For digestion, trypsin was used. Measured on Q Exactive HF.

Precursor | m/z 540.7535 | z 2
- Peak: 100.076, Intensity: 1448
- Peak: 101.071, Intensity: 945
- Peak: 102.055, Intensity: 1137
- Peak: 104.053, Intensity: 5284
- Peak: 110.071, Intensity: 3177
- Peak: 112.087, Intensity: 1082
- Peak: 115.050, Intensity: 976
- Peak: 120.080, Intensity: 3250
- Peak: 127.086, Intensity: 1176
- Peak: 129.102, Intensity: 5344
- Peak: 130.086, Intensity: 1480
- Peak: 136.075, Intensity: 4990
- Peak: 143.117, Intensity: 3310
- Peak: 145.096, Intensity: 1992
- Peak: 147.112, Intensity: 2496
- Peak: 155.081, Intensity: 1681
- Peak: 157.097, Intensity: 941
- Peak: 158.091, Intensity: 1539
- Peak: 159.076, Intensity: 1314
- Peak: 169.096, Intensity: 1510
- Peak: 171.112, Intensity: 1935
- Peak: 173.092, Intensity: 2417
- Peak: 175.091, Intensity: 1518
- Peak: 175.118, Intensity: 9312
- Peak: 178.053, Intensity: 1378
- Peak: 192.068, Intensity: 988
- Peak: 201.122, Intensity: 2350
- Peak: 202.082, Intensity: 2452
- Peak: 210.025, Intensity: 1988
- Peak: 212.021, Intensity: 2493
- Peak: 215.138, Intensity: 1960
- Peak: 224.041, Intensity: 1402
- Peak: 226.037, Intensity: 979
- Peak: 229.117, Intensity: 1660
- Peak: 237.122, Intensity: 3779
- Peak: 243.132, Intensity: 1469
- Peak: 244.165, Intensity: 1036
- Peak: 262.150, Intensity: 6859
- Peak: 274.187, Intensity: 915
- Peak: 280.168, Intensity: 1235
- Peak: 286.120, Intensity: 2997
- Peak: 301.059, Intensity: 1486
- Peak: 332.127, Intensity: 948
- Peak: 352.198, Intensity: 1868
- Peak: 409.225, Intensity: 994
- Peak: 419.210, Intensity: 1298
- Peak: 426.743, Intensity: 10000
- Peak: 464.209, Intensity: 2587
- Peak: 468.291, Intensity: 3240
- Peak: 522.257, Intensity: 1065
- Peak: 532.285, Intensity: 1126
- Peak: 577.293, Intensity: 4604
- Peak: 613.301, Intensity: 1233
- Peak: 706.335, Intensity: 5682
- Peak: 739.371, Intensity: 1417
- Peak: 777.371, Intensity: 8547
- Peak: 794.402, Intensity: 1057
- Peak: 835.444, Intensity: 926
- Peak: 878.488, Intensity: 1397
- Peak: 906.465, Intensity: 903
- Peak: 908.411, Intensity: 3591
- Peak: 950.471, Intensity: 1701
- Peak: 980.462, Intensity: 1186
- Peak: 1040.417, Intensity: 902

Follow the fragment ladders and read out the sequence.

For the precursor at m/z 540.7535 in charge state 2+, the neutral mass is 1079.492 Da.

y series, C-terminal end first, starting from the mass of water plus a proton (19.018):
y1 175.118: +156.100 = R
y2 262.150: +87.032 = S
y4 464.209: +202.059 = a gap that fits A + M, or C + V, or D + S (order open)
y5 577.293: +113.084 = L/I
y6 706.335: +129.042 = E
y7 777.371: +71.036 = A
y8 908.411: +131.040 = M
Remainder from the last y ion to MH+: 172.09 = a gap that fits A + T (order open)

Together the steps give (172.09 Da)MAEL(202.059 Da)SR, with each open stretch written as its mass. Any L could be I.

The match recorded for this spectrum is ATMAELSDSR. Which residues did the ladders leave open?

172.09: AT, 172.085 by calculation
202.059: SD, 202.059 by calculation
Peptide mass: 1079.492 Da (calculated).

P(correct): 99%
Labelled peaks: y1 (175.118); y2 (262.150); y4 (464.209); y5 (577.293); y6 (706.335); y7 (777.371); y8 (908.411); b2 (173.092); y1-NH3 (158.091); b2-H2O (155.081); b3-H2O (286.120); a2 (145.096); internal-MAE (332.127); imm E (102.055); imm M (104.053); imm R-NH3 (112.087)